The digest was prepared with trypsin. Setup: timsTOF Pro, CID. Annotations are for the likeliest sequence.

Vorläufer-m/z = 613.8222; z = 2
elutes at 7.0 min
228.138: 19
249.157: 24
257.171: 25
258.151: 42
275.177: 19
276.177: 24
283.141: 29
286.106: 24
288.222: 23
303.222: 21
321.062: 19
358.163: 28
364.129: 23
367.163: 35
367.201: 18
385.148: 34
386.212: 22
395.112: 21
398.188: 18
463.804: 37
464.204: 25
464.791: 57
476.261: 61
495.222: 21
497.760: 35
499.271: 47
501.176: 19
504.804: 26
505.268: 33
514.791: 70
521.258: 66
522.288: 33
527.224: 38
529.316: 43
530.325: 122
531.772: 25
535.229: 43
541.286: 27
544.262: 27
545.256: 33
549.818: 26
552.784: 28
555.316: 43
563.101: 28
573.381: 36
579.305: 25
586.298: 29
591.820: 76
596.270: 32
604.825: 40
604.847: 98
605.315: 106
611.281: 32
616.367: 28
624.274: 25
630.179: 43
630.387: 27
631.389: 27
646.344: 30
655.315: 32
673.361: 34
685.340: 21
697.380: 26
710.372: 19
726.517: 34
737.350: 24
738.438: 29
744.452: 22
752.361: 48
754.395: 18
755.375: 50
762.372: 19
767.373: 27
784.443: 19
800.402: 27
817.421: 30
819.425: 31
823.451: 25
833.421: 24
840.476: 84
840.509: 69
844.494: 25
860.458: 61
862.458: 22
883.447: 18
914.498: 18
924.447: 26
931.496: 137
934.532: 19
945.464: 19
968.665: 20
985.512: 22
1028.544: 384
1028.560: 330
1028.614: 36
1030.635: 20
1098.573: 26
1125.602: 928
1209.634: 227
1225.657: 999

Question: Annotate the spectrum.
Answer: y2-NH3 at 258.151; y2 at 275.177; int PAN at 283.141; b4 at 367.201; int PPAND at 495.222; b10-H2O^2+ at 531.772; b6 at 596.270; parent-H2O^2+ at 604.825; parent-NH3^2+ at 605.315; int PPANDE at 624.274; y5 at 631.389; int PANDEK at 655.315; y7 at 860.458; y8 at 931.496; y9 at 1028.544; y10 at 1125.602

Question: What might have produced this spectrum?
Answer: TPPANDEKVQK
Confidence: firm, 98%

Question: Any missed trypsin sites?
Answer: The missed-cleavage count is 1, with no cut after K8.

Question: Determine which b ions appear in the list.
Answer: b4 and b6.